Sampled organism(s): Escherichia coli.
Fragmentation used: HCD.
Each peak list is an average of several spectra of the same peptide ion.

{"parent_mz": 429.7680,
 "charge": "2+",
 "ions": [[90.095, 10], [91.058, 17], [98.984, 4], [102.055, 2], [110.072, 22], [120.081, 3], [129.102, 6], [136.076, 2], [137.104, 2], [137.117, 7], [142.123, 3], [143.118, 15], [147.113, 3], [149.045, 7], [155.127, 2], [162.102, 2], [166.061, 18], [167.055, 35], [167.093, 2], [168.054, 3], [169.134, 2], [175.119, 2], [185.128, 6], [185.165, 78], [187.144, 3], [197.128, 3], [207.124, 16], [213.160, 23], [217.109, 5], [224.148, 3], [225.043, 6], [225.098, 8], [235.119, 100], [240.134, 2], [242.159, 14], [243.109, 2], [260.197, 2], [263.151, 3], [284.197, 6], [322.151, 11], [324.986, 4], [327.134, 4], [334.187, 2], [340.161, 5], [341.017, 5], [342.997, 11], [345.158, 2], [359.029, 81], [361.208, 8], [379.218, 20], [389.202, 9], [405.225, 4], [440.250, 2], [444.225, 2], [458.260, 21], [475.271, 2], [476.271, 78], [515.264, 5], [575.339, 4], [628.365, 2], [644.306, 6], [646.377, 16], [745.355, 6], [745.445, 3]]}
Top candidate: LVAVPHSK[+8.0142]
ID confidence: 0.99
Modified residues: a heavy SILAC label on K8 | Molecular formula: C33[13C]6H67N9[15N]2O10 | Intensity explained: 43% | Bonds covered: 7 of 7 | Protein: Inorganic pyrophosphatase (ppa, P0A7A9) | Organism: Escherichia coli
Fragment matches:
  155.127 y1
  242.159 y2
  379.218 y3
  476.271 y4
  575.339 y5
  646.377 y6
  745.445 y7
  213.160 b2
  284.197 b3
  137.117 y1-H2O
  224.148 y2-H2O
  361.208 y3-H2O
  458.260 y4-H2O
  628.365 y6-H2O
  185.165 a2
  322.151 int PHS
  334.187 int VPH
  405.225 int AVPH
  110.072 H immonium